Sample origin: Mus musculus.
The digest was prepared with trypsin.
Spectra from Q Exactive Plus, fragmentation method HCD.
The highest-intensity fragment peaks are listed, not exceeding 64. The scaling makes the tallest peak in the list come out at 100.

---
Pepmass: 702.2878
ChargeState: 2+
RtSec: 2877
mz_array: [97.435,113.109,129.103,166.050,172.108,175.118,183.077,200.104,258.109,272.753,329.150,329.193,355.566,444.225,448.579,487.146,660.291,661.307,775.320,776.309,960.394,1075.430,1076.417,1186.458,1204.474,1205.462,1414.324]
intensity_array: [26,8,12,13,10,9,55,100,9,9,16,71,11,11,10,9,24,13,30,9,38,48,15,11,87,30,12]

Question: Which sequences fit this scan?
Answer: {"AQEDGQDSEDGPR": "99%"}

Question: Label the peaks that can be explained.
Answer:
y1 175.12
y3 329.19
y4 444.23
y6 660.29
y7 775.32
y9 960.39
y10 1075.43
y11 1204.47
b2 200.10
b3 329.15
y11-H2O 1186.46
b2-NH3 183.08
a2 172.11
int. QE 258.11

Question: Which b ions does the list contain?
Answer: b2 and b3.

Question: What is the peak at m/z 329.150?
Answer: For m/z 329.150, the assignment is b3: the first 3 residues (AQE), charge 1+.

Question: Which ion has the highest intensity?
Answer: m/z 200.104, ion b2, the first 2 residues (AQ), charge 1+.